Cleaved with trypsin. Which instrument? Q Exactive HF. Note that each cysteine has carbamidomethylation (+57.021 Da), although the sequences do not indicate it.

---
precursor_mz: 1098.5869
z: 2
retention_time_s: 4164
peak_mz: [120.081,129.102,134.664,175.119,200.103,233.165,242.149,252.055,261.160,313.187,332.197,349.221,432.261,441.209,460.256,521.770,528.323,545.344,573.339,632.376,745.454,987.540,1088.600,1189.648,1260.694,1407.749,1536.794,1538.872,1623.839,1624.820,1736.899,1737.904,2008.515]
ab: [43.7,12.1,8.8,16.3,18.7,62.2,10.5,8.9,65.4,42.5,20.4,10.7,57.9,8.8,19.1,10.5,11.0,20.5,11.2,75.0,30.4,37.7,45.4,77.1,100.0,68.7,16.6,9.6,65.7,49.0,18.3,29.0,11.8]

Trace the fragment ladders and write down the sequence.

The uncharged mass of the precursor at m/z 1098.5869 (2+) is 2195.159 Da.

The y series goes from the C-terminus, and its starting value is water plus a proton (19.018):
y1 175.119: +156.101 = R
y ion 432.261: +257.142 = tentatively E + K, or R + T, order unknown
y ion 545.344: +113.083 = L/I
y ion 632.376: +87.032 = S
y ion 745.454: +113.078 = L/I
y ion 987.540: +242.086 = tentatively N + Q, order unknown
y ion 1088.600: +101.060 = T
y ion 1189.648: +101.048 = T
y ion 1260.694: +71.046 = A
y ion 1407.749: +147.055 = F
y ion 1536.794: +129.045 = E
y ion 1623.839: +87.045 = S
From the last y ion to the intact peptide (MH+): 572.33 = a gap (residues unknown)

b ladder, starting at 1.007 for a proton, read from the N-terminus:
b2 261.160: +260.153 = tentatively F + L/I, order unknown
b3 332.197: +71.037 = A
b4 460.256: +128.059 = Q
b5 573.339: +113.083 = L/I

So far the sequence reads [260.153 Da]AQLSEFATT[242.086 Da]LSL[257.142 Da]R, with masses in place of the unread parts. Mass does not tell L from I, so L stands for either.

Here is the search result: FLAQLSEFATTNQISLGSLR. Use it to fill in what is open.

FL accounts for the 260.153 gap (calc. 260.152).
NQ accounts for the 242.086 gap (calc. 242.102).
GSL accounts for the 257.142 gap (calc. 257.138).
Its calculated mass is 2195.159 Da, and the precursor gives 2195.159.

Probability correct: 0.99
Fragment assignments: 1260.694 [y12+], 1189.648 [y11+], 632.376 [y6+], 1407.749 [y13+], 1623.839 [y15+], 261.160 [b2+], 233.165 [a2+], 432.261 [y4+], 1088.600 [y10+], 120.081 [imm(F)], 313.187 [int(LAQ)], 987.540 [y9+], 745.454 [y7+], 1737.904 [y16+ M+1], 545.344 [y5+], 332.197 [b3+], 460.256 [b4+], 200.103 [int(AQ)], 1736.899 [y16+], 1536.794 [y14+], 175.119 [y1+], 573.339 [b5+], 528.323 [y5-NH3+], 242.149 [int(QL)]